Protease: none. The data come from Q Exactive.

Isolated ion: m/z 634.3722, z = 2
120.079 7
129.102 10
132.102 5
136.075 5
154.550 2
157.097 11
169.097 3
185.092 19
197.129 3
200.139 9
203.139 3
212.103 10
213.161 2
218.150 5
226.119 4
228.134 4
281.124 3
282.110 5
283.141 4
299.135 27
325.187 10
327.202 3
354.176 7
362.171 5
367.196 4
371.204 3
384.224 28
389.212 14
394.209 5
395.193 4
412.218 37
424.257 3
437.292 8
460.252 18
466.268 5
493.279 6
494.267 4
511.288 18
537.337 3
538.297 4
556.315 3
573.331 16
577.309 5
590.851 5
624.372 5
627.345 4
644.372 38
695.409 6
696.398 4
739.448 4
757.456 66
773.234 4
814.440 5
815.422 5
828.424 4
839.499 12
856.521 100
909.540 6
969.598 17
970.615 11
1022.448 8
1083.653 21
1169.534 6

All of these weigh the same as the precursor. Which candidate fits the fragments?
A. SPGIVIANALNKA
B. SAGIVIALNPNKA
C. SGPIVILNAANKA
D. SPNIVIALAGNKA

Choose D, SPNIVIALAGNKA. b and y ions that find a matching peak: 4 for A, 3 for B, 2 for C and 16 for D.

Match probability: 0.99
Assignments:
- y9, 856.521
- y8, 757.456
- y7, 644.372
- b4, 412.218
- a4, 384.224
- b3, 299.135
- y11, 1083.653
- b2, 185.092
- b5, 511.288
- y5, 460.252
- y10, 969.598
- y6, 573.331
- y4, 389.212
- y9-NH3, 839.499
- a2, 157.097
- int PN, 212.103
- int PNI, 325.187
- y2-H2O, 200.139
- b7, 695.409
- b5-H2O, 493.279
- y12++, 590.851
- y2, 218.150
- b3-NH3, 282.110
- b6, 624.372
- b4-H2O, 394.209
- b4-NH3, 395.193
- int NI, 228.134
- y7-NH3, 627.345
- b3-H2O, 281.124
- int PNIVI, 537.337
- int PNIV, 424.257
- int NIV, 327.202
- y4-H2O, 371.204
- int IV, 213.161